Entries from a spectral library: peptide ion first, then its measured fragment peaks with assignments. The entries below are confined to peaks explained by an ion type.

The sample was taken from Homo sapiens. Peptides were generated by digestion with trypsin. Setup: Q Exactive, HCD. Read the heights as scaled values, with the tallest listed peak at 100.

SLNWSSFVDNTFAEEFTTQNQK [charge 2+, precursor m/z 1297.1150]
peak 201.125 I=27 b2
peak 315.171 I=72 b3
peak 389.220 I=38 y3
peak 501.257 I=29 b4
peak 517.284 I=27 y4
peak 618.328 I=60 y5
peak 719.377 I=71 y6
peak 866.447 I=54 y7
peak 995.494 I=52 y8
peak 1124.536 I=44 y9
peak 1195.582 I=76 y10
peak 1342.650 I=62 y11
peak 1443.693 I=36 y12
peak 1557.731 I=40 y13
peak 1672.749 I=100 y14
peak 1771.810 I=52 y15
P(correct): 99%

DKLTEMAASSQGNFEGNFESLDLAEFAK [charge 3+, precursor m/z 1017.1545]
peak 215.140 I=11 int. LT
peak 218.153 I=15 y2
peak 226.120 I=9 b2-H2O
peak 365.222 I=22 y3
peak 458.271 I=10 b4
peak 494.267 I=24 y4
peak 565.300 I=31 y5
peak 569.298 I=13 b5-H2O
peak 570.270 I=9 b5-NH3
peak 587.308 I=13 b5
peak 678.380 I=22 y6
peak 700.329 I=9 b6-H2O
peak 718.352 I=17 b6
peak 740.855 I=13 b14++
peak 771.376 I=13 b7-H2O
peak 789.398 I=34 b7
peak 793.417 I=48 y7
peak 842.405 I=12 b8-H2O
peak 860.429 I=33 b8
peak 906.488 I=28 y8
peak 947.439 I=26 b9
peak 993.538 I=100 y9
peak 999.491 I=29 y18-H2O++
peak 1008.498 I=16 y18++
peak 1122.580 I=87 y10
peak 1162.538 I=15 b11
peak 1219.567 I=14 b12
peak 1269.651 I=42 y11
peak 1333.595 I=18 b13
peak 1334.614 I=14 b25-NH3++
peak 1383.677 I=13 y12
peak 1423.678 I=17 y13-NH3
peak 1552.715 I=14 y14-NH3
peak 1569.732 I=35 y14
P(correct): 99%

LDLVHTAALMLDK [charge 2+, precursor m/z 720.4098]
peak 104.054 I=25 Imm-M
peak 110.072 I=75 Imm-H
peak 129.103 I=83 y1-H2O
peak 130.087 I=49 y1-NH3
peak 147.115 I=100 y1
peak 201.124 I=23 a2
peak 229.120 I=36 b2
peak 262.143 I=39 y2
peak 342.207 I=42 b3
peak 375.228 I=20 y3
peak 491.270 I=24 y9-H2O++
peak 500.277 I=47 y9++
peak 606.357 I=17 y11++
peak 761.431 I=25 y7
peak 862.486 I=41 y8
peak 999.541 I=48 y9
P(correct): 99%